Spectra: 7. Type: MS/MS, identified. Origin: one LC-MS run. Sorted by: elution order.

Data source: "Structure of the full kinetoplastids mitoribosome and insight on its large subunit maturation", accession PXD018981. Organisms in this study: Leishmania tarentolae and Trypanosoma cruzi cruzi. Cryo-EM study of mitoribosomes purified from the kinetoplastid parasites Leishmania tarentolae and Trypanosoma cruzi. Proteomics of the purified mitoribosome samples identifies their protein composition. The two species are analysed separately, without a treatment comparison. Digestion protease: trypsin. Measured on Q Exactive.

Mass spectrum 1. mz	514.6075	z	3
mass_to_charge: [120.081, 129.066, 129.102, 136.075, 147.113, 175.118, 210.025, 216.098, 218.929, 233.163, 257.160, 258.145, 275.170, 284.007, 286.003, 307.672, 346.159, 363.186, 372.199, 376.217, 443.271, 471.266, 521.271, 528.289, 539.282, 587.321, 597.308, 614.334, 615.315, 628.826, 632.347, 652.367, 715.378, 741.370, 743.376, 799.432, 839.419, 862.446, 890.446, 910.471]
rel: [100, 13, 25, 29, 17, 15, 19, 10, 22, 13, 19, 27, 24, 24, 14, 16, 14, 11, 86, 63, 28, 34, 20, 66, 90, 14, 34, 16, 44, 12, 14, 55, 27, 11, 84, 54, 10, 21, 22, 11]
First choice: RTNVGSQFLYTQK
Match probability: 99%
PTMs: none; Calculated mass: 1540.7998 Da; Bonds covered: 10 of 12; Neutral mass: 1540.801 Da; Order not shown by the fragments: R1-N3
Peak annotations: imm(F) = 120.081 | y4 = 539.282 | b3 = 372.199 | b7 = 743.376 | b5 = 528.289 | y3 = 376.217 | y5 = 652.367 | y6 = 799.432 | b6 = 615.315 | b4 = 471.266 | b6-18 = 597.308 | imm(Y) = 136.075 | a4 = 443.271 | a7 = 715.378 | y2-17 = 258.145 | y1-18 = 129.102 | y2 = 275.170 | b8 = 890.446 | a8 = 862.446 | y4-18 = 521.271 | y2-18 = 257.160 | y1 = 147.113 | a6 = 587.321 | y7-17 = 910.471 | b7-18(2+) = 363.186 | int. TN = 216.098

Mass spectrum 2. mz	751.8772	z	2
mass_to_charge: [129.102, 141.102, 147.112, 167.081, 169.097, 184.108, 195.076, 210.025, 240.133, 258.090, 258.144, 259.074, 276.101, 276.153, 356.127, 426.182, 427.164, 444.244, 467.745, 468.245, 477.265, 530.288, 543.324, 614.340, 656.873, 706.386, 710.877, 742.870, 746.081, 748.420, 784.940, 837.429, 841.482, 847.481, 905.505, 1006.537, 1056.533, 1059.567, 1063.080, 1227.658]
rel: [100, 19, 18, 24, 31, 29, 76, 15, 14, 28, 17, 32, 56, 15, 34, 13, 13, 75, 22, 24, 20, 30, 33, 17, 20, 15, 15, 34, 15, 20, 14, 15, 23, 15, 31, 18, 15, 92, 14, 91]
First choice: QM[Oxidation]PAPDVATVAATSK
Match probability: 90%
PTMs: oxidation on M2; Calculated mass: 1501.7446 Da; Bonds covered: 6 of 14; Neutral mass: 1501.740 Da; Order not shown by the fragments: Q1-M2, P3-A4, P5-D6, A8-V10, A11-S14
Peak annotations: y1-18 = 129.102 | y11 = 1059.567 | y13 = 1227.658 | b2 = 276.101 | b3-17 = 356.127 | prec-18(2+) = 742.870 | b2-17 = 259.074 | int. PA = 169.097 | y11(2+) = 530.288 | b2-18 = 258.090 | y8 = 748.420 | y5 = 477.265 | int. PA-28 = 141.102 | y1 = 147.112 | y9 = 847.481 | b4-18 = 426.182 | b4-17 = 427.164

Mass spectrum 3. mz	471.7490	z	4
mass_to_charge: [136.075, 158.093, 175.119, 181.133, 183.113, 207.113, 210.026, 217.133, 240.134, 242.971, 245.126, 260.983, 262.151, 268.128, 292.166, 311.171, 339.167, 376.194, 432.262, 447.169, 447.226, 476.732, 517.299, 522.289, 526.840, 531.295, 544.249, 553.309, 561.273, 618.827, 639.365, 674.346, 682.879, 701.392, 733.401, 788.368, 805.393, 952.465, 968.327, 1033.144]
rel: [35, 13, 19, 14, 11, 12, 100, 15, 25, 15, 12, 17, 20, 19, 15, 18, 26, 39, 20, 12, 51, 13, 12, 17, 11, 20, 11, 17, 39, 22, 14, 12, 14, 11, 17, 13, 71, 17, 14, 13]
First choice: EGVAYKVGKFPFNANSR
Match probability: 99%
PTMs: none; Calculated mass: 1882.9690 Da; Bonds covered: 9 of 16; Neutral mass: 1882.967 Da; Order not shown by the fragments: E1-Y5, V7-K9, P11-F12
Peak annotations: y7 = 805.393 | y4 = 447.226 | y5 = 561.273 | y3 = 376.194 | imm(Y) = 136.075 | b4-18 = 339.167 | y11(2+) = 618.827 | b10-18(2+) = 531.295 | y2 = 262.151 | int. VGKF = 432.262 | y1 = 175.119 | b3-18 = 268.128 | y8 = 952.465 | int. YK = 292.166 | y12(2+) = 682.879 | y1-17 = 158.093 | y8(2+) = 476.732 | y7-17 = 788.368 | y2-17 = 245.126 | y5-17 = 544.249

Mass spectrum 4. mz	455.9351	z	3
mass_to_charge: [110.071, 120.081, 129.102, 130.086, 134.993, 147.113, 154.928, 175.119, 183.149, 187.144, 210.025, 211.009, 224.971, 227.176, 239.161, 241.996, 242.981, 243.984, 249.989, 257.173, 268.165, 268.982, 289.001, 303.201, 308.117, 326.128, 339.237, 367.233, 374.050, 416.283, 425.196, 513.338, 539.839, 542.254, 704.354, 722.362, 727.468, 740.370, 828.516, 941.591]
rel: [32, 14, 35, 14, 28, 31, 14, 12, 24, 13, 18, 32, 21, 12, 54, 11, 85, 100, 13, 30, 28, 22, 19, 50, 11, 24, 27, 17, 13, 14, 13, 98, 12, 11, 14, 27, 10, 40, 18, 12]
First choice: VGMHITTIPIGVK
Match probability: 99%
PTMs: none; Calculated mass: 1364.7850 Da; Bonds covered: 9 of 12; Neutral mass: 1364.783 Da; Order not shown by the fragments: V1-M3, G11-V12
Peak annotations: y5 = 513.338 | y3 = 303.201 | b7 = 740.370 | a2 = 129.102 | imm(H) = 110.071 | y1 = 147.113 | y5(2+) = 257.173 | int. PIG = 268.165 | b7-18 = 722.362 | int. GMH = 326.128 | y8 = 828.516 | int. PIGV = 367.233 | y4 = 416.283 | y1-17 = 130.086 | b4 = 425.196 | y10(2+) = 539.839 | y9 = 941.591 | y7 = 727.468

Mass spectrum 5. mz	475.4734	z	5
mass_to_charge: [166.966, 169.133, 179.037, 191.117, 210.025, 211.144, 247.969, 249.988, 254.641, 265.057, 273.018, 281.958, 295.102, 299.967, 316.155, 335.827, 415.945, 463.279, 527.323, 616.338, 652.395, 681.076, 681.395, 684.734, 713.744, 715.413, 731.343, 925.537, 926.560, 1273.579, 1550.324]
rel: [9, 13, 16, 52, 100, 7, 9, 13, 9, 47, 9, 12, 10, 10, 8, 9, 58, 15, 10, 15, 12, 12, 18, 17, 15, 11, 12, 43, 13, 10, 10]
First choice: AFNSNIRELFKKPLVQNNIK
Match probability: 90%
PTMs: none; Calculated mass: 2372.3328 Da; Bonds covered: 5 of 19; Source protein: Uncharacterized protein (C3747_64g100, A0A2V2WQN9); Residues: 44-63; Protein's organism: Trypanosoma cruzi; Neutral mass: 2372.331 Da; Order not shown by the fragments: A1-N3, S4-K11, P13-L14, Q16-K20
Peak annotations: a2 = 191.117 | y8 = 925.537 | y5 = 616.338 | y8(2+) = 463.279 | y17(3+) = 681.076 | y6 = 715.413 | y9(2+) = 527.323

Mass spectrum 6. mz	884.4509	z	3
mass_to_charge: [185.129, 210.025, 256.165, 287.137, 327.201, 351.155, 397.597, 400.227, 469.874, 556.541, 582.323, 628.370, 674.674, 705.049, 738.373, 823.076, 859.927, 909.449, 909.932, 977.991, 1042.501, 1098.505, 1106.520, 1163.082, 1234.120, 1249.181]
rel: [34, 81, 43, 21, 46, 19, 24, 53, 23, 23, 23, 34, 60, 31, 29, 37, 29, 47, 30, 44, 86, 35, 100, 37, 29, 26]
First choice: LAAAIQEHVQDAYRFAGPTPDQPR
Match probability: 90%
PTMs: none; Calculated mass: 2650.3252 Da; Bonds covered: 10 of 23; Neutral mass: 2650.331 Da; Order not shown by the fragments: L1-A2, Q10-D11, A12-D21, Q22-R24
Peak annotations: y19(2+) = 1106.520 | y18(2+) = 1042.501 | y3 = 400.227 | y16(2+) = 909.449 | b4 = 327.201 | y17(2+) = 977.991 | b3 = 256.165 | y22(3+) = 823.076 | y20(2+) = 1163.082 | b2 = 185.129 | y22(2+) = 1234.120 | y13(2+) = 738.373 | y15(2+) = 859.927

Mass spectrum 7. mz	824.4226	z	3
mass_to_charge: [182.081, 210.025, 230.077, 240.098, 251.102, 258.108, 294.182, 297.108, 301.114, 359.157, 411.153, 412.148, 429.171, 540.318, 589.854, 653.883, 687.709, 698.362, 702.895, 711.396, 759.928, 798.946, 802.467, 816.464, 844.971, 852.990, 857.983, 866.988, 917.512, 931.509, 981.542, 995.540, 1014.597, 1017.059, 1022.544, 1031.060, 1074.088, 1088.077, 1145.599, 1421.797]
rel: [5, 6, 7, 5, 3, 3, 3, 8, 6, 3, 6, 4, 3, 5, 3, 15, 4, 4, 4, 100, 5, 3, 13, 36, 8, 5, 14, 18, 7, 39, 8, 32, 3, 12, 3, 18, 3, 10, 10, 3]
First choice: RVPELGGITRVQDPLTEQANDY
Match probability: 99%
PTMs: none; Calculated mass: 2470.2452 Da; Bonds covered: 12 of 21; Neutral mass: 2470.246 Da; Order not shown by the fragments: R1-R10
Peak annotations: b13(2+) = 711.396 | b17(2+) = 931.509 | b15(2+) = 816.464 | b18(2+) = 995.540 | b19(2+) = 1031.060 | b16(2+) = 866.988 | b12(2+) = 653.883 | b16-18(2+) = 857.983 | b20(2+) = 1088.077 | b21(2+) = 1145.599 | y2 = 297.108 | int. ND = 230.077 | int. AND = 301.114 | y3 = 411.153 | y1 = 182.081 | b14(2+) = 759.928 | int. EQ-18 = 240.098 | b10(2+) = 540.318 | b19-17(2+) = 1022.544 | int. TEQ = 359.157 | b11(2+) = 589.854 | int. EQ = 258.108 | b13 = 1421.797 | int. QAND = 429.171